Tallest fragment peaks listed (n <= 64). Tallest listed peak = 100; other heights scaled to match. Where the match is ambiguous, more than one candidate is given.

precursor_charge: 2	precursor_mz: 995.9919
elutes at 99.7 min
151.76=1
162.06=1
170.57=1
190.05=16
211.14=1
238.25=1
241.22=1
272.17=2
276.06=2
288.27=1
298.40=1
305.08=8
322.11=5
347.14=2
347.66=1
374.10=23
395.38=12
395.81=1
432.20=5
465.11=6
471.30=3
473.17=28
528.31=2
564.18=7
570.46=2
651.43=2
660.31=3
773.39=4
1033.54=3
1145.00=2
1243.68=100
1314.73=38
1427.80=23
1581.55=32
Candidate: [+42.0106]-M[+15.9949]DC[+57.0215]VLAPLFLIVEC[+57.0215]PR, probability 99%
Elemental formula: C88H143N21O25S3
Calculated mass: 1989.9726 Da
Share of listed intensity explained: 65%
Cleavages seen: 11 of 15
Source protein: Oligosaccharyltransferase complex subunit (Q15ES2)
Position in protein: 1-16
Residues whose order the peaks leave open: P7-L8, F9-L10, V12-E13, P15-R16
Assigned peaks: 272.17: y2, 432.20: y3, 660.31: y5, 773.39: y6, 1033.54: y8, 1243.68: y10, 1314.73: y11, 1427.80: y12, 190.05: b1, 305.08: b2, 465.11: b3, 564.18: b4, 162.06: a1, 211.14: int. PL, 276.06: int. DC[+57.0215], 471.30: int. PLFL

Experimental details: This one is from Schistosoma mansoni. Recorded for this sample: material: esophageal fragment of adult worm; time: adult, 45 days after mouse infection. Proteins were cut into peptides with trypsin. Acquired on Q Exactive HF.